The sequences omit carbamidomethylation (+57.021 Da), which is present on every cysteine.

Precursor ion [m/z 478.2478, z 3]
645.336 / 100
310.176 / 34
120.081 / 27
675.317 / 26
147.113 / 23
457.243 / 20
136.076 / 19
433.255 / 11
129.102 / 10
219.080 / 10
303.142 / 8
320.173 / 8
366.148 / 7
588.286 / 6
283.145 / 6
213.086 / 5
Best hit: YRLPDISMFYK - 99%
Modified residues: none; Error: -0.3 ppm; Cleavages seen: 8 of 10; Protein match: NADH dehydrogenase [ubiquinone] 1 alpha subcomplex subunit 10, mitochondrial (nuo-4, Q21233); Residues: 129-139; Taxon: Caenorhabditis elegans; Measured neutral mass: 1431.722 Da; Stretches of unproven order: Y1-R2, P4-D5
What each peak is: 147.113 (y1), 310.176 (y2), 457.243 (y3), 588.286 (y4), 675.317 (y5), 320.173 (b2), 433.255 (b3), 645.336 (b5), 129.102 (y1-H2O), 303.142 (b2-NH3), 213.086 (int PD), 219.080 (int SM), 366.148 (int SMF), 120.081 (immonium F), 136.076 (immonium Y)

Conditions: The analysed material came from Caenorhabditis elegans. Young adult worms sonicated in PTS buffer; biotinylated proteins enriched on streptavidin agarose; reduced, alkylated, trypsin digested, detergent removed, C18 desalted. Conditions of this sample: material: whole animals, neuronal proteins labelled by TurboID; genotype: pkc-1(nj3) loss of function; pan-neuronal TurboID; time: young adult; extract: streptavidin-enriched proteins, total peptides. Protein digestion was performed with trypsin. How were the spectra acquired? On Q Exactive HF, using HCD.